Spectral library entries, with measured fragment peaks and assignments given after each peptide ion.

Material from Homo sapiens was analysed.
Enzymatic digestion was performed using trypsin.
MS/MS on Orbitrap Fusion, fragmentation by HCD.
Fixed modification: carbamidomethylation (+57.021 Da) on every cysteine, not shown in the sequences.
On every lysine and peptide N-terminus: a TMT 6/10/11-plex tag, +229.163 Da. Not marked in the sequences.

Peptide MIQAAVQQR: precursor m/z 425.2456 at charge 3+
(141.102, 16)
(158.092, 21) = y1-NH3
(175.118, 54) = y1
(226.270, 54)
(230.169, 100) = cleaved tag
(273.212, 14)
(286.150, 13) = y2-NH3
(303.176, 11) = y2
(358.227, 14)
(361.209, 61) = b1
(376.275, 16)
(389.742, 33)
(393.744, 31)
(414.210, 18) = y3-NH3
(431.230, 39) = y3
(458.285, 24)
(474.291, 58) = b2
(491.321, 39)
(494.808, 12)
(522.317, 28)
(530.298, 46) = y4
(543.320, 12)
(552.328, 12)
(557.836, 47)
(558.338, 64)
(559.341, 82)
(559.839, 84)
(587.848, 23)
(601.340, 29) = y5
(602.347, 58) = b3
(604.358, 14)
(656.358, 12) = b4-NH3
(672.374, 25) = y6
(673.386, 35) = b4
(761.442, 18)
(888.527, 11)
(915.565, 11)
(956.533, 18)
(962.552, 22)
(964.557, 19)
Est. probability: 99%

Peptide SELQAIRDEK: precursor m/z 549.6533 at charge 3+
(136.075, 10)
(175.118, 9)
(176.158, 7)
(188.159, 8)
(226.249, 9)
(226.280, 22)
(230.169, 100) = cleaved tag
(248.180, 17)
(260.206, 6)
(303.221, 6)
(365.239, 29)
(376.277, 24) = y1
(393.232, 10)
(446.240, 19) = b2
(458.288, 17)
(473.328, 23)
(505.317, 16) = y2
(533.319, 8)
(540.332, 6)
(559.328, 10) = b3
(560.348, 8)
(571.817, 7) = b8²⁺
(593.350, 7)
(601.361, 9) = y8²⁺
(620.342, 17) = y3
(645.341, 9)
(687.385, 28) = b4
(709.393, 8)
(736.404, 8)
(736.901, 11)
(744.922, 21)
(745.410, 46)
(757.465, 7)
(758.426, 20) = b5
(759.410, 22) = y4-NH3
(941.528, 7)
(942.530, 12)
(1332.685, 14)
(1334.705, 9)
(1338.727, 8)
Est. probability: 99%